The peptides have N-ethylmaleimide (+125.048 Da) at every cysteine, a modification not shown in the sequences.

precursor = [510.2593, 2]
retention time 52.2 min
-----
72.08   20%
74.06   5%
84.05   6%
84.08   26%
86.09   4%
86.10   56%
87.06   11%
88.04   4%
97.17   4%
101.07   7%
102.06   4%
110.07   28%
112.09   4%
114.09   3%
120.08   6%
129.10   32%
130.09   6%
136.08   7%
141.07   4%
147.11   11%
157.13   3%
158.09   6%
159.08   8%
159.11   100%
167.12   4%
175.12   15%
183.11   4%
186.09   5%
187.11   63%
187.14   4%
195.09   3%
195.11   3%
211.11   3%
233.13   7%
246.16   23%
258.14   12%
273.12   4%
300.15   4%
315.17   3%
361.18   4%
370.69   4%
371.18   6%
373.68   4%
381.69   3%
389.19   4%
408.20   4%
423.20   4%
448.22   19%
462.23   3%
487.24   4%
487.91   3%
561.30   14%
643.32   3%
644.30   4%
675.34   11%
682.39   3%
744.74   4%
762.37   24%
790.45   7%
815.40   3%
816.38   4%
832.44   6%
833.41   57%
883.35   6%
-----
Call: SVASNLSDAR
Confidence: confident, 99%
Mods: none
Formula: C40H70N14O17
Monoisotopic mass: 1018.5043 Da
Precursor error: -0.3 ppm
Explained intensity: 65%
Bonds covered: 8 of 9
Precursor neutral mass: 1018.504 Da
Stretches of unproven order: S1-V2
Matched peaks:
a2: 159.11
b2: 187.11
y8: 833.41
immonium L/I: 86.10
y7: 762.37
y2: 246.16
immonium V: 72.08
y4: 448.22
y1: 175.12
y5: 561.30
b3: 258.14
y6: 675.34
immonium N: 87.06
AS internal: 159.08
y1-NH3: 158.09
immonium D: 88.04
y8-H2O++: 408.20
AS-H2O internal: 141.07
y8-NH3: 816.38
immonium R-NH3: 112.09
ASN internal: 273.12
y3: 361.18
y7++: 381.69
y8-H2O: 815.40
SNL internal: 315.17

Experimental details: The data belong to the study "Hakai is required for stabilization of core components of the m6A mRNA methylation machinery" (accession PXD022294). The sample was taken from Drosophila melanogaster. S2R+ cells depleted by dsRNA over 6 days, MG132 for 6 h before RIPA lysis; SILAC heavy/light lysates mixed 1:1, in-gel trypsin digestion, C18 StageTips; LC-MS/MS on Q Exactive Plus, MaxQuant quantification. Conditions of this sample: strain: S2R+; material: cells; genotype: control knockdown (lacZ dsRNA). Enzyme used for proteolysis: trypsin. How were the spectra acquired? On Q Exactive Plus, using HCD.